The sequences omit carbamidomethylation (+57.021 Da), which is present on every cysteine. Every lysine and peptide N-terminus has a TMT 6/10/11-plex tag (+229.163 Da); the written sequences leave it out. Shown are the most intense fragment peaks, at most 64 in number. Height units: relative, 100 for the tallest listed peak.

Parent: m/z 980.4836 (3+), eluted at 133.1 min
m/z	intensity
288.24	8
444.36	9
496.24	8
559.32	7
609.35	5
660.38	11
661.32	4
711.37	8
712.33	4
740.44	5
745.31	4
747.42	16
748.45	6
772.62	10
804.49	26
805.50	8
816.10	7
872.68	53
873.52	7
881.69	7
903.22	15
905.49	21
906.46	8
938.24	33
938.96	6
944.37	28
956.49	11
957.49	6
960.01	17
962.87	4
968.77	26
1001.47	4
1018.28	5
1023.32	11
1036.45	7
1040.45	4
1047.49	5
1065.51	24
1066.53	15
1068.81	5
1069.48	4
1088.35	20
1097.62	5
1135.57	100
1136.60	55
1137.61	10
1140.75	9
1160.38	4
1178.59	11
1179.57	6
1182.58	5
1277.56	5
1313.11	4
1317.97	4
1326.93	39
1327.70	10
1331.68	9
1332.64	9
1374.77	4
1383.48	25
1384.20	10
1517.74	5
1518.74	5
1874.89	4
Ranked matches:
- AESIDCMVPVTESLLCTGSTDGVIR (0.99)
PTMs: only the fixed ones
Formula: C119[13C]4H208N31[15N]O44S3
Theoretical neutral mass: 2938.4289 Da
Mass error: +0.0 ppm
Share of listed intensity explained: 68%
Cleavages seen: 12 of 24
From protein: WD repeat-containing protein 55 (WDR55, Q9H6Y2)
Position in protein: 253-277
Taxon: Homo sapiens
Interpreted peaks:
288.24	y2
444.36	y4
559.32	y5
660.38	y6
747.42	y7
804.49	y8
1065.51	y10
1178.59	y11
903.22	y17^2+
1036.45	b7
1135.57	b8
1331.68	b10
881.69	b14^2+
1874.89	b15
938.24	b15^2+
1068.81	b17^2+
1140.75	b19^2+
1326.93	b23^2+
1383.48	b24^2+
1047.49	y10-H2O
772.62	b12-H2O^2+
816.10	b13-H2O^2+
872.68	b14-H2O^2+
905.49	y9 or b6
661.32	y6 isotope
748.45	y7 isotope
805.50	y8 isotope
1066.53	y10 isotope
1136.60	b8 isotope
1179.57	y11 isotope
1332.64	b10 isotope

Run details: The sample comes from Homo sapiens. Conditions of this sample: fraction: 2. enzyme=trypsin. Instrument: Orbitrap Fusion Lumos; fragmentation: CID. The fragment scans are low resolution (about ±0.5 m/z).